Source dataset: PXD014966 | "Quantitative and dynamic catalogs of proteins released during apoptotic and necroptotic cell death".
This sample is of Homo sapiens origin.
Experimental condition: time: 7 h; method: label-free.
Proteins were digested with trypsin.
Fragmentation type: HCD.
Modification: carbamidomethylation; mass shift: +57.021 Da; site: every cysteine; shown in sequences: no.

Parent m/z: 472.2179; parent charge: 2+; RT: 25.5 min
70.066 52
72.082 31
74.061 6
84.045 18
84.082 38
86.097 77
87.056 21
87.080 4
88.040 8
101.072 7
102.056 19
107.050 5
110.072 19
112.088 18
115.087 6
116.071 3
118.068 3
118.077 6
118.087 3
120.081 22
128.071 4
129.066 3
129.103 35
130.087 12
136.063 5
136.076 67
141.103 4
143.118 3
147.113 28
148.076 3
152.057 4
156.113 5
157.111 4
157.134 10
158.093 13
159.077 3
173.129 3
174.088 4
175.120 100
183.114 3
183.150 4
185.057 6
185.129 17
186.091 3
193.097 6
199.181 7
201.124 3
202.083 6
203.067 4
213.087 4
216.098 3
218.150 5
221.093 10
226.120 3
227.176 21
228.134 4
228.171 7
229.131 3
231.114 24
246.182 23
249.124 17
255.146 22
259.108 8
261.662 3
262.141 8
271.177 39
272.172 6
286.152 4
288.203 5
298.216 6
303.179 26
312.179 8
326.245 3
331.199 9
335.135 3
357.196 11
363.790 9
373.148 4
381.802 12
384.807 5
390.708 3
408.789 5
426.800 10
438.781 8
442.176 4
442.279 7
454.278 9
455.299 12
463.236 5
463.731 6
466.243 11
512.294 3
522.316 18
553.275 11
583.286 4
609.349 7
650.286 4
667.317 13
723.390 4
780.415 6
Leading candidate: EFNSYGAR
Probability correct: 0.98
Mods: none | Monoisotopic mass: 942.4195 Da | Explained intensity: 32% | Bonds covered: 5 of 7 | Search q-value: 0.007 | Taxon: Homo sapiens | Neutral mass: 942.421 Da | Order not fixed by the main ion series: E1-F2, G6-A7
Peak labels: 175.120: y1; 303.179: y3; 466.243: y4; 553.275: y5; 667.317: y6; 157.111: y1-H2O; 158.093: y1-NH3; 229.131: y2-NH3; 286.152: y3-NH3; 650.286: y6-NH3; 259.108: b2-H2O; 373.148: b3-H2O; 102.056: a1; 249.124: a2; 84.045: imm(E-H2O); 87.056: imm(N); 112.088: imm(R-NH3); 120.081: imm(F); 136.076: imm(Y)